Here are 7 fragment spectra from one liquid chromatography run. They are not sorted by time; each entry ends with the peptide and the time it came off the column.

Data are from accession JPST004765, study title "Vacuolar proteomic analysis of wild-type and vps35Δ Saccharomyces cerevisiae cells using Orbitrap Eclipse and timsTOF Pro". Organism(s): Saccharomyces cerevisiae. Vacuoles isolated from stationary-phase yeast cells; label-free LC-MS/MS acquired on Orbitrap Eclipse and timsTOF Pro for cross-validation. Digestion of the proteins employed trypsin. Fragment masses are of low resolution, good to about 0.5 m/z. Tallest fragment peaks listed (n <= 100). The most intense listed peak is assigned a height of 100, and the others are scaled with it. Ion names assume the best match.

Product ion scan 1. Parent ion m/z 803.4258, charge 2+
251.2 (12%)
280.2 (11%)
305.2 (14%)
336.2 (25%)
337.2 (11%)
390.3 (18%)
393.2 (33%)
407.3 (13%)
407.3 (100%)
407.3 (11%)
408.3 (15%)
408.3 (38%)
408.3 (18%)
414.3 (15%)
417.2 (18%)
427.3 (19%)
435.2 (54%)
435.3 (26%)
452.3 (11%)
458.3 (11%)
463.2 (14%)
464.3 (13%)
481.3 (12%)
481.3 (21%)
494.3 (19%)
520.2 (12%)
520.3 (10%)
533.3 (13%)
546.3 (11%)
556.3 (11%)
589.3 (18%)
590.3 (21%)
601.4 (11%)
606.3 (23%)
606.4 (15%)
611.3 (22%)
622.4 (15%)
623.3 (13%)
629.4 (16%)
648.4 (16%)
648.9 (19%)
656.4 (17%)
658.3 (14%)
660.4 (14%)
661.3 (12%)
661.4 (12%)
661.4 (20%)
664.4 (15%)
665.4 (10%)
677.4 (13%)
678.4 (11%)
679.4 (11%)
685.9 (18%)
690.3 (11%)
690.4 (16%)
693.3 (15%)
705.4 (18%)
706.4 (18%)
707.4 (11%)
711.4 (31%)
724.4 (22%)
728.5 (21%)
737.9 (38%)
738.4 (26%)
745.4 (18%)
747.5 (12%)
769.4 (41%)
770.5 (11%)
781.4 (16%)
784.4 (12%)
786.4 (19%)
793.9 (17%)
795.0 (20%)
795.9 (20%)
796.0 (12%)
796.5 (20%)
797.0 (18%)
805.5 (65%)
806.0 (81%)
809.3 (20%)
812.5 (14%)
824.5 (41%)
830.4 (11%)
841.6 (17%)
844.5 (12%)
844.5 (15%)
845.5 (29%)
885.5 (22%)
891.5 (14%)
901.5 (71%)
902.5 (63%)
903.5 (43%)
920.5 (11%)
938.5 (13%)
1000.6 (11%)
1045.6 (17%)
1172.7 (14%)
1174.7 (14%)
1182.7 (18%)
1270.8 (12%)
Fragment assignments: {"407.3": "y3 +PYK", "520.2": "y4 +L", "747.5": "y6 +NL", "844.5": "y7 +P", "901.5": "y8 +G", "1000.6": "y9 +V", "1270.8": "y12 +VGN", "664.4": "y13^2 +G", "737.9": "y14^2 +F", "336.2": "b3 +MFG", "435.2": "b4 +V", "606.3": "b6 +GN", "705.4": "b7 +V", "390.3": "y3-NH3", "417.2": "b4-H2O", "589.3": "b6-NH3", "745.4": "b8-NH3", "1182.7": "b12-NH3", "251.2": "a2"}
Putative IDs:
  MFGVGNVGPNLLPYK	0.99
RT: 22.2 min

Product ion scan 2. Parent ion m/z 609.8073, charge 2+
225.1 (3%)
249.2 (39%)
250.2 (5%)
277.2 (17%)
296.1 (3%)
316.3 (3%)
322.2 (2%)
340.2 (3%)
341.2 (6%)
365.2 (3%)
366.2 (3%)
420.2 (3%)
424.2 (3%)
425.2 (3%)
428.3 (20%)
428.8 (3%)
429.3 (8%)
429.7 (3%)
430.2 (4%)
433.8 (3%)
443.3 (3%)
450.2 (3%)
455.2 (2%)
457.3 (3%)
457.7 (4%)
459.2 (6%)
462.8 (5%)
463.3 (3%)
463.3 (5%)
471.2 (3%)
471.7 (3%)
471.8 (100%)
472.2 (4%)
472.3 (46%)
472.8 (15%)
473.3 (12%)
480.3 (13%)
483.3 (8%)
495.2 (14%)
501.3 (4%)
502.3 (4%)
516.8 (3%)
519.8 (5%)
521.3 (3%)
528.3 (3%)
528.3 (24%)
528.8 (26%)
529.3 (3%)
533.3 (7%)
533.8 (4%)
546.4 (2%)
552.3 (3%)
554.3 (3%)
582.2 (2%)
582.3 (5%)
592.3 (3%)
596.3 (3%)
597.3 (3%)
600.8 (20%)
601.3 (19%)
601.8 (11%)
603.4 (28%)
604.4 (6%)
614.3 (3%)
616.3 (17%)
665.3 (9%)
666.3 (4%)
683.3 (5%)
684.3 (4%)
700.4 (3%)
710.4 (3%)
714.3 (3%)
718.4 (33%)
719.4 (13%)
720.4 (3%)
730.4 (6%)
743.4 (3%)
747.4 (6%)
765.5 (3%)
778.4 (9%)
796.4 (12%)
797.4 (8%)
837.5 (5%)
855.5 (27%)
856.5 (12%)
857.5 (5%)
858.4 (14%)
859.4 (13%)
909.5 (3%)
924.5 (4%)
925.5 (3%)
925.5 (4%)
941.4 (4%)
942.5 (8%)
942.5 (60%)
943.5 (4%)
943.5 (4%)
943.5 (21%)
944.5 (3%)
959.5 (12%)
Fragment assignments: {"546.4": "y5", "603.4": "y6 +G", "718.4": "y7 +D", "855.5": "y8 +H", "428.3": "y8^2", "942.5": "y9 +S", "471.8": "y9^2", "277.2": "b2 +YI", "501.3": "b4 +SH", "616.3": "b5 +D", "730.4": "b7 +GG", "858.4": "b8 +Q", "959.5": "b9 +T", "480.3": "b9^2", "700.4": "y7-H2O", "837.5": "y8-H2O", "924.5": "y9-H2O", "483.3": "b4-H2O", "941.4": "b9-H2O", "249.2": "a2", "528.3": "y5-H2O or y10^2", "600.8": "precursor-H2O^2", "604.4": "y6 iso1", "719.4": "y7 iso1", "856.5": "y8 iso1", "943.5": "y9 iso1"}
Putative IDs:
  YISHDGGQTIK	0.99
RT: 8.7 min

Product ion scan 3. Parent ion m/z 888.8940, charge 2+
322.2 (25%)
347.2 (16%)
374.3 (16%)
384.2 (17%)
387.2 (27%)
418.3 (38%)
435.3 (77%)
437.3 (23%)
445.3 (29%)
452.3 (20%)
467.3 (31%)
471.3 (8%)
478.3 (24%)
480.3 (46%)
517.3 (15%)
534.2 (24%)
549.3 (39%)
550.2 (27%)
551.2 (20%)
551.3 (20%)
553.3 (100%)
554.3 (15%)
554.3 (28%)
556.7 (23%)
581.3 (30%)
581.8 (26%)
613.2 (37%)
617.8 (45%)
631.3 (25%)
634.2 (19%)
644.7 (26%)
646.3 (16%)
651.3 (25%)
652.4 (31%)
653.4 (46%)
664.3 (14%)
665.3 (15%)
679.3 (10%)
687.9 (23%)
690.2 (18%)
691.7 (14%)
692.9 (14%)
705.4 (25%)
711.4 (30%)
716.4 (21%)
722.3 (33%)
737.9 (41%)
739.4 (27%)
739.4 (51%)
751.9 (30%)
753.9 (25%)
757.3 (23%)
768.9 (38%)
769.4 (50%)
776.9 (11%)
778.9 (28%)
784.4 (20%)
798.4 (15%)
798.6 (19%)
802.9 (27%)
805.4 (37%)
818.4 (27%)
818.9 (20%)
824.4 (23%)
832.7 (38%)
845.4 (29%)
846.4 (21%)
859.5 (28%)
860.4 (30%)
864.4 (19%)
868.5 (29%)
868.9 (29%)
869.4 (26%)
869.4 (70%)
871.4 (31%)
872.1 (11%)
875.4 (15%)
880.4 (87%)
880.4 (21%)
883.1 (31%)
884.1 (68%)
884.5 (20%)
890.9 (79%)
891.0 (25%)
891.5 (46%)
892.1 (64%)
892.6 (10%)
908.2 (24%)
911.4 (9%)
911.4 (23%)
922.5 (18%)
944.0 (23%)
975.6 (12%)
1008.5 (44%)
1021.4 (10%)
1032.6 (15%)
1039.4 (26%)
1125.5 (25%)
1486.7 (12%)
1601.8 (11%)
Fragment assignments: {"452.3": "y3 +NYR", "553.3": "y4 +T", "652.4": "y5 +V", "739.4": "y6 +S", "868.5": "y7 +E", "778.9": "y13^2", "322.2": "b3 +YGT", "435.3": "b4 +I", "549.3": "b5 +N", "664.3": "b6 +D", "1125.5": "b10", "646.3": "b6-H2O", "1021.4": "b9-NH3", "554.3": "y4 iso1"}
Putative IDs:
  YGTINDMNESVTNYR	0.99
RT: 13.8 min

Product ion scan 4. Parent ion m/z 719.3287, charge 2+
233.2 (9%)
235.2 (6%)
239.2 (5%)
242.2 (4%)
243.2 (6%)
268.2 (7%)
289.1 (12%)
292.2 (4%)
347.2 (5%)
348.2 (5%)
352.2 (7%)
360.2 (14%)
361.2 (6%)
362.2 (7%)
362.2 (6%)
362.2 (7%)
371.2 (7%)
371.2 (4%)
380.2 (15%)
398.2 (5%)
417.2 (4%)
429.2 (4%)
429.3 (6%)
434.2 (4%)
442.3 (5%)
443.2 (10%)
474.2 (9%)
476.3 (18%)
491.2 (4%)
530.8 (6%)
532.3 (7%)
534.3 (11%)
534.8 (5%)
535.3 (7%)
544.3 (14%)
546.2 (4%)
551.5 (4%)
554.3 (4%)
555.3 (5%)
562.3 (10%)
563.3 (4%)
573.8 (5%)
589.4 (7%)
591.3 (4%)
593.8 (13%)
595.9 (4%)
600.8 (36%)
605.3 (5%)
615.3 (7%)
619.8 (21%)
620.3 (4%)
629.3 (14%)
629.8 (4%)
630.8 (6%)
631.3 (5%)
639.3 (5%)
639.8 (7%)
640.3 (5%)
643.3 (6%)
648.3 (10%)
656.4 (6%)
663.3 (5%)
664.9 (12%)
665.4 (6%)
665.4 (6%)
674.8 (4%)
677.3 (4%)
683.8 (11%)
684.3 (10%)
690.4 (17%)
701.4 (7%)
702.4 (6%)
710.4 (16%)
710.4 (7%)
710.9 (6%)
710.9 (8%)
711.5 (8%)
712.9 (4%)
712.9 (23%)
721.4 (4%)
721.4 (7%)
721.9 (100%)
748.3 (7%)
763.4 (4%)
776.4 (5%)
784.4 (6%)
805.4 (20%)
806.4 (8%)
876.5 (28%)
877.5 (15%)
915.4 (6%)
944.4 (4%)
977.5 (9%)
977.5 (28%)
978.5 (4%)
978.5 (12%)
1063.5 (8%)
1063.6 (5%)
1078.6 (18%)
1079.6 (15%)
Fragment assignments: {"361.2": "y3 +DVK", "476.3": "y4 +D", "589.4": "y5 +I", "690.4": "y6 +T", "805.4": "y7 +D", "876.5": "y8 +A", "977.5": "y9 +T", "1078.6": "y10 +T", "619.8": "y11^2 +C[+57.0215]", "648.3": "y12^2 +G", "683.8": "y13^2 +A", "360.2": "b4", "562.3": "b6 +TT", "748.3": "b8 +AD", "443.2": "b5-H2O", "544.3": "b6-H2O", "615.3": "b7-H2O", "944.4": "b10-H2O", "534.3": "a6", "605.3": "a7", "710.4": "precursor-H2O^2", "563.3": "b6 iso1", "806.4": "y7 iso1", "877.5": "y8 iso1", "978.5": "y9 iso1", "1079.6": "y10 iso1"}
Putative IDs:
  AAGC[+57.0215]TTADTIDDVK	0.99
RT: 10.4 min

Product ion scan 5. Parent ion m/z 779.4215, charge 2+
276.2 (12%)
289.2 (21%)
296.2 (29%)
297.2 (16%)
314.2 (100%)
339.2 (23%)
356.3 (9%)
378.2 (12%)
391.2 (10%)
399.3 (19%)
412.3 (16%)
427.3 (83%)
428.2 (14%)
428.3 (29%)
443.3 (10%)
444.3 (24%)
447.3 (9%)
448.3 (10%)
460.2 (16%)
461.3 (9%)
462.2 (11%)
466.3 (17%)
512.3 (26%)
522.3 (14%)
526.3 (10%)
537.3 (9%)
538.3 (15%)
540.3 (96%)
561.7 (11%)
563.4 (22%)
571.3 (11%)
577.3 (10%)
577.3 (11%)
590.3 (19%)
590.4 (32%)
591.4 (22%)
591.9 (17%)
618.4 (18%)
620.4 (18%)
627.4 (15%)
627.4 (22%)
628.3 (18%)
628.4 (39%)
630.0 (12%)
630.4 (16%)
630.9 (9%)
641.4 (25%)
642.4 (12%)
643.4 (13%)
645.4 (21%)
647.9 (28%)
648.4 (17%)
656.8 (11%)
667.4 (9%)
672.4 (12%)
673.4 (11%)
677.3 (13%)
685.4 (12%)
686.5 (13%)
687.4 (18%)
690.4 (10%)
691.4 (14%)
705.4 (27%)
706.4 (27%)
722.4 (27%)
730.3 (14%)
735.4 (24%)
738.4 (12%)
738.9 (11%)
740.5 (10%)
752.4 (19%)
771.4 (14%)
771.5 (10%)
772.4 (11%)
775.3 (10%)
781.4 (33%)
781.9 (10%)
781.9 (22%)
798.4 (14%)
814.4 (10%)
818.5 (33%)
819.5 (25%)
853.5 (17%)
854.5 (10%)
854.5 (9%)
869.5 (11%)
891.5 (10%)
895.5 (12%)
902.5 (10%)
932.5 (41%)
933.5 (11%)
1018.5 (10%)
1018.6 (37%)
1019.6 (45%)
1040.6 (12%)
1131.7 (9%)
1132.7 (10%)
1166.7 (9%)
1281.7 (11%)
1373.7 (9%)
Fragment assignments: {"447.3": "y5", "705.4": "y7 +EE", "818.5": "y8 +I", "466.3": "y9^2 +L", "1018.6": "y10 +S", "1131.7": "y11 +L", "1373.7": "y13 +EI", "314.2": "b3 +PSE", "427.3": "b4 +I", "540.3": "b5 +L", "627.4": "b6 +S", "740.5": "b7 +L", "853.5": "b8 +I", "296.2": "b3-H2O", "522.3": "b5-H2O", "722.4": "b7-H2O", "399.3": "a4", "512.3": "a5", "687.4": "y7-H2O or y13^2", "428.2": "b4 iso1", "854.5": "b8 iso1"}
Putative IDs:
  PSEILSLIEEAAGTK	0.99
RT: 25.2 min

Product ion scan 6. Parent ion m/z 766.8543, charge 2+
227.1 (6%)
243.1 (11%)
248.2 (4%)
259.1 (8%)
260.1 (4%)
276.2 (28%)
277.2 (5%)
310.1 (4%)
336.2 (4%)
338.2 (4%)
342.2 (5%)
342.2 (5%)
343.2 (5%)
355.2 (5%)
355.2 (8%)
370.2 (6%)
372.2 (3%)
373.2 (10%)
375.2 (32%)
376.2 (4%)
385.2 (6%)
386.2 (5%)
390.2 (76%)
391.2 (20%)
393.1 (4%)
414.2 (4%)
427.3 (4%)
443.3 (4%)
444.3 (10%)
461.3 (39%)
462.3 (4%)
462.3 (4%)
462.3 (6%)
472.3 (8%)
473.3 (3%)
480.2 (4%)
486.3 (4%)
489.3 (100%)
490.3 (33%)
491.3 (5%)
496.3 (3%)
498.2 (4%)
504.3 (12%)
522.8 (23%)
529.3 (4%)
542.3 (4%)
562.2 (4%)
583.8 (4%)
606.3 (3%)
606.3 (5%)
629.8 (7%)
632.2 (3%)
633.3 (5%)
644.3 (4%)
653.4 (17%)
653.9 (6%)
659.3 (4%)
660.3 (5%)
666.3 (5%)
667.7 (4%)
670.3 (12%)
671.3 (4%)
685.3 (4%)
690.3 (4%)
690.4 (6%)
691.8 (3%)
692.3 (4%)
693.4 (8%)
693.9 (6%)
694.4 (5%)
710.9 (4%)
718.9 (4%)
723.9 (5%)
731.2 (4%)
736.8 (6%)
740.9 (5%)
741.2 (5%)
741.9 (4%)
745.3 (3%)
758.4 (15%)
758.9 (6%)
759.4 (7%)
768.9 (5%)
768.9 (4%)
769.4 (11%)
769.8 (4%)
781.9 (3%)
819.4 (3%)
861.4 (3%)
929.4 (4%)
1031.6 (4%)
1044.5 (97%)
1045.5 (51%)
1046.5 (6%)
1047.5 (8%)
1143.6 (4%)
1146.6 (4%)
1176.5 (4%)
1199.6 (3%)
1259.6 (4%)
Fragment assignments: {"375.2": "y3 +PMK", "504.3": "y4 +E", "633.3": "y5 +E", "690.4": "y6 +G", "1044.5": "y9 +PEQ", "522.8": "y9^2", "1143.6": "y10 +V", "276.2": "b2 +FQ", "390.2": "b3 +N", "489.3": "b4 +V", "486.3": "y4-H2O", "929.4": "y8-H2O", "259.1": "b2-NH3", "372.2": "b3-H2O", "373.2": "b3-NH3", "472.3": "b4-NH3", "248.2": "a2", "461.3": "a4", "376.2": "y3 iso1", "391.2": "b3 iso1", "490.3": "b4 iso1", "1045.5": "y9 iso1"}
Putative IDs:
  FQNVPEQGEEPMK	0.99
RT: 11.0 min

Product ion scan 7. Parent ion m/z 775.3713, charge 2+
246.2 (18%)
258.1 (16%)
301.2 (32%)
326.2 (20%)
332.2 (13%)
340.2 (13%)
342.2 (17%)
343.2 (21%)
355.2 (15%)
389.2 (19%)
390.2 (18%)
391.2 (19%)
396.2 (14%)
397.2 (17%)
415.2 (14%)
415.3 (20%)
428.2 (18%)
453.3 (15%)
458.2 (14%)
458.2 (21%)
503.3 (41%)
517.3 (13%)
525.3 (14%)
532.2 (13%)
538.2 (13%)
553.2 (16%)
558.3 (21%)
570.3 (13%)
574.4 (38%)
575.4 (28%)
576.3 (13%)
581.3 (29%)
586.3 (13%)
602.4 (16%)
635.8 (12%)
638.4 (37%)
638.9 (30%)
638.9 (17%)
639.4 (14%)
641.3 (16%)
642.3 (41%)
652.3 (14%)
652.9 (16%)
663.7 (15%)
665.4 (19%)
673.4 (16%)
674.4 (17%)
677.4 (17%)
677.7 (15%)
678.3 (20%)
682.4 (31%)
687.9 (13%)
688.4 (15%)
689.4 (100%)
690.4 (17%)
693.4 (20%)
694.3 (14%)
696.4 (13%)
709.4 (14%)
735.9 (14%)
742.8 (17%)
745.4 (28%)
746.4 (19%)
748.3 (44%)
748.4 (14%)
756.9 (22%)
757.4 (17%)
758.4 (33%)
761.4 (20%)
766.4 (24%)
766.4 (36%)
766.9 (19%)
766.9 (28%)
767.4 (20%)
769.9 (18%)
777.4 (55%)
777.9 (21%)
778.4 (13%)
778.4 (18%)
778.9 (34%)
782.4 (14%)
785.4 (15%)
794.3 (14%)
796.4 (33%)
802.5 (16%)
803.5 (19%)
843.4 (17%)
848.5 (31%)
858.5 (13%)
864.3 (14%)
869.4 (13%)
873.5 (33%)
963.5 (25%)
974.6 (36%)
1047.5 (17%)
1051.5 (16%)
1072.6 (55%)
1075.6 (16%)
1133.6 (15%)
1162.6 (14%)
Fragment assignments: {"390.2": "y3 +NKE", "503.3": "y4 +L", "574.4": "y5 +A", "689.4": "y6 +D", "802.5": "y7 +L", "873.5": "y8 +A", "974.6": "y9 +T", "1075.6": "y10 +T", "1162.6": "y11 +S", "682.4": "y13^2 +NS", "301.2": "b3 +DAN", "576.3": "b6 +SST", "677.4": "b7 +T", "748.3": "b8 +A", "1047.5": "b11 +LDA", "258.1": "y2-H2O", "785.4": "y7-NH3", "458.2": "b5-NH3", "558.3": "b6-H2O", "843.4": "b9-H2O", "766.4": "precursor-H2O^2", "690.4": "y6 iso1"}
Putative IDs:
  DANSSTTALDALNKE	0.99
RT: 14.1 min